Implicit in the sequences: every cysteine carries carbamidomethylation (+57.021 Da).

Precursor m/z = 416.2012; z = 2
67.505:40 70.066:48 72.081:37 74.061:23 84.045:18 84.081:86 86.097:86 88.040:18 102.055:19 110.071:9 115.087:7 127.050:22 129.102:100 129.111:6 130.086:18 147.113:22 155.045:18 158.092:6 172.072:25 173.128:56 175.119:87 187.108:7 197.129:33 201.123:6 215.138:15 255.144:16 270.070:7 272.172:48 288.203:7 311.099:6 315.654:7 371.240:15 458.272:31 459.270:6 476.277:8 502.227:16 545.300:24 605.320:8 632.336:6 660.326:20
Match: GNDSSVPR
Match confidence: 0.99
Chemical formula: C32H54N12O14 | Theoretical neutral mass: 830.3882 Da | Precursor mass error: -0.5 ppm | Protein: Sec1 family domain-containing protein 1 (SCFD1, Q8WVM8) | Organism: Homo sapiens | Observed mass: 830.388 Da | Order not fixed by the main ion series: G1-N2
Assigned peaks:
67.505 40 ?
70.066 48 immonium P
72.081 37 immonium V
74.061 23 ?
84.045 18 ?
84.081 86 ?
86.097 86 ?
88.040 18 immonium D
102.055 19 ?
110.071 9 ?
115.087 7 ?
127.050 22 ?
129.102 100 ?
129.111 6 ?
130.086 18 ?
147.113 22 ?
155.045 18 b2-NH3
158.092 6 y1-NH3
172.072 25 b2
173.128 56 ?
175.119 87 y1
187.108 7 ?
197.129 33 ?
201.123 6 ?
215.138 15 ?
255.144 16 y2-NH3
270.070 7 b3-NH3
272.172 48 y2
288.203 7 ?
311.099 6 ?
315.654 7 ?
371.240 15 y3
458.272 31 y4
459.270 6 ?
476.277 8 ?
502.227 16 ?
545.300 24 y5
605.320 8 ?
632.336 6 ?
660.326 20 y6

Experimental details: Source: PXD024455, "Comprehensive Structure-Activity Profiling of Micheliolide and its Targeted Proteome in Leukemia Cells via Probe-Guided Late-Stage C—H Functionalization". Organism of origin: Homo sapiens. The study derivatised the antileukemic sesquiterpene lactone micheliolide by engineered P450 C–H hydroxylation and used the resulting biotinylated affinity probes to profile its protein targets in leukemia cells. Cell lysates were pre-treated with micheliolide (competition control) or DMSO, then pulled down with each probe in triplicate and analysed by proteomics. Proteolysis was carried out with trypsin. Instrument = Q Exactive Plus; fragmentation = HCD.